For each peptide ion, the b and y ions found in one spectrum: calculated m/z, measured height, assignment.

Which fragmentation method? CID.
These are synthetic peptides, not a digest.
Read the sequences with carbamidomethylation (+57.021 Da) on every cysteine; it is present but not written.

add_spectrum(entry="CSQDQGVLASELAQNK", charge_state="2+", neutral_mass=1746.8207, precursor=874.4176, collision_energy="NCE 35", peak_list={
    248.070: (1, "b2"),
    261.156: (4, "y2"),
    376.129: (6, "b3"),
    389.214: (9, "y3"),
    460.251: (24, "y4"),
    487.269: (1, "y9²⁺"),
    491.155: (16, "b4"),
    565.314: (1, "y11²⁺"),
    573.336: (20, "y5"),
    619.214: (16, "b5"),
    629.344: (4, "y12²⁺"),
    676.236: (4, "b6"),
    702.378: (19, "y6"),
    750.886: (13, "y14²⁺"),
    775.304: (36, "b7"),
    789.410: (73, "y7"),
    794.402: (2, "y15²⁺"),
    860.447: (66, "y8"),
    888.388: (12, "b8"),
    959.425: (27, "b9"),
    973.531: (100, "y9"),
    1046.457: (7, "b10"),
    1072.600: (11, "y10"),
    1129.621: (51, "y11"),
    1175.500: (7, "b11"),
    1257.680: (20, "y12"),
    1288.584: (15, "b12"),
    1359.621: (13, "b13"),
    1372.707: (14, "y13"),
    1487.679: (11, "b14"),
    1500.765: (2, "y14"),
    1587.797: (1, "y15"),
    1601.722: (3, "b15")
})

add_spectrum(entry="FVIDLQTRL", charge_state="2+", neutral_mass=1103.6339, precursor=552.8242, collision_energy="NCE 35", peak_list={
    247.144: (44, "b2"),
    259.158: (1, "y4²⁺"),
    288.203: (7, "y2"),
    360.228: (11, "b3"),
    373.214: (1, "y6²⁺"),
    389.251: (16, "y3"),
    429.756: (21, "y7²⁺"),
    475.255: (16, "b4"),
    479.290: (10, "y8²⁺"),
    487.277: (100, "b8²⁺"),
    517.309: (24, "y4"),
    588.339: (10, "b5"),
    630.393: (15, "y5"),
    716.398: (10, "b6"),
    745.420: (45, "y6"),
    817.445: (4, "b7"),
    858.504: (94, "y7"),
    957.573: (2, "y8"),
    973.547: (6, "b8")
})

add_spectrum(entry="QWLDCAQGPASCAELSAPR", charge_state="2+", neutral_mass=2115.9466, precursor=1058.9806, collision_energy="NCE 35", peak_list={
    315.145: (1, "b2"),
    343.209: (11, "y3"),
    428.229: (5, "b3"),
    430.241: (27, "y4"),
    495.737: (1, "y9²⁺"),
    531.256: (1, "y10²⁺"),
    543.256: (30, "b4"),
    543.325: (30, "y5"),
    579.782: (1, "y11²⁺"),
    608.293: (1, "y12²⁺"),
    672.322: (15, "y13²⁺"),
    672.367: (15, "y6"),
    703.287: (4, "b5"),
    743.405: (10, "y7"),
    774.324: (10, "b6"),
    787.856: (4, "y15²⁺"),
    845.370: (5, "y16²⁺"),
    902.383: (33, "b7"),
    903.435: (39, "y8"),
    959.404: (10, "b8"),
    990.467: (31, "y9"),
    994.951: (2, "y18²⁺"),
    1127.494: (6, "b10"),
    1158.557: (47, "y11"),
    1214.526: (5, "b11"),
    1215.579: (100, "y12"),
    1343.637: (26, "y13"),
    1374.557: (3, "b12"),
    1414.674: (13, "y14"),
    1445.594: (2, "b13"),
    1574.636: (17, "b14"),
    1574.705: (17, "y15"),
    1687.720: (10, "b15"),
    1689.732: (12, "y16"),
    1774.752: (5, "b16"),
    1802.816: (4, "y17"),
    1845.789: (6, "b17"),
    1942.842: (1, "b18")
})

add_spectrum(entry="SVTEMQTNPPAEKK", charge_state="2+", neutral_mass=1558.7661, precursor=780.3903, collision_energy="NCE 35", peak_list={
    275.208: (5, "y2"),
    288.155: (2, "b3"),
    392.222: (1, "y7²⁺"),
    404.250: (2, "y3"),
    417.198: (4, "b4"),
    475.287: (3, "y4"),
    506.775: (1, "y9²⁺"),
    548.238: (4, "b5"),
    572.295: (23, "y10²⁺"),
    572.340: (23, "y5"),
    636.816: (4, "y11²⁺"),
    669.393: (100, "y6"),
    676.297: (4, "b6"),
    687.340: (44, "y12²⁺"),
    707.338: (1, "b13²⁺"),
    783.436: (1, "y7"),
    884.484: (27, "y8"),
    891.388: (9, "b8"),
    988.440: (3, "b9"),
    1012.542: (16, "y9"),
    1085.493: (1, "b10"),
    1143.583: (15, "y10"),
    1156.530: (2, "b11"),
    1272.625: (4, "y11"),
    1285.573: (5, "b12"),
    1373.673: (5, "y12"),
    1413.668: (3, "b13")
})

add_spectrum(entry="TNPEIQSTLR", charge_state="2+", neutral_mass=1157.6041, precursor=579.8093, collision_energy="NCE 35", peak_list={
    175.119: (1, "y1"),
    216.098: (10, "b2"),
    288.203: (1, "y2"),
    313.151: (1, "b3"),
    359.216: (1, "y6²⁺"),
    389.251: (1, "y3"),
    442.193: (1, "b4"),
    472.264: (100, "y8²⁺"),
    476.283: (5, "y4"),
    529.285: (1, "y9²⁺"),
    555.277: (3, "b5"),
    604.341: (8, "y5"),
    683.336: (2, "b6"),
    717.425: (4, "y6"),
    770.368: (1, "b7"),
    846.468: (1, "y7"),
    871.416: (1, "b8"),
    943.521: (46, "y8"),
    984.500: (1, "b9"),
    1057.564: (1, "y9")
})